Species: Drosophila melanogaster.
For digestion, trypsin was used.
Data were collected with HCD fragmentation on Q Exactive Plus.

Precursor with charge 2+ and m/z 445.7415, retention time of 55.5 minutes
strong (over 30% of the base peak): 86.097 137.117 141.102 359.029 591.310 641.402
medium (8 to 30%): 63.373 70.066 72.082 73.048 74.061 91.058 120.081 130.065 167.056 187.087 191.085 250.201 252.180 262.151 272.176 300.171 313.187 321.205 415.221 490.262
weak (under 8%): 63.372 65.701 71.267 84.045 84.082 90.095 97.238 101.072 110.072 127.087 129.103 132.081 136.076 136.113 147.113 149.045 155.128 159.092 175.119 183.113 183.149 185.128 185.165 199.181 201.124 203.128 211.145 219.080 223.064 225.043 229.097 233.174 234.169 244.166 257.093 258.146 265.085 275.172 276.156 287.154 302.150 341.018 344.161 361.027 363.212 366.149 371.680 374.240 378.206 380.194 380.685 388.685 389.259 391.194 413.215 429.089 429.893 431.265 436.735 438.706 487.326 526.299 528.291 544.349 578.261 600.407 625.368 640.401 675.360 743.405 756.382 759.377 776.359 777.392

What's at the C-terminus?
Arginine [R].

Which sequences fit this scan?
LWTVESR
ID confidence: firm, 99%

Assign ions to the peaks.
175.119,y1
262.151,y2
391.194,y3
490.262,y4
591.310,y5
777.392,y6
300.171,b2
287.154,y5-H2O++
759.377,y6-H2O
380.194,y6-H2O++
380.685,y6-NH3++
272.176,a2
436.735,parent-H2O++
72.082,immonium V
74.061,immonium T
84.045,immonium E-H2O
86.097,immonium L/I
159.092,immonium W

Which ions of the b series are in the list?
b2.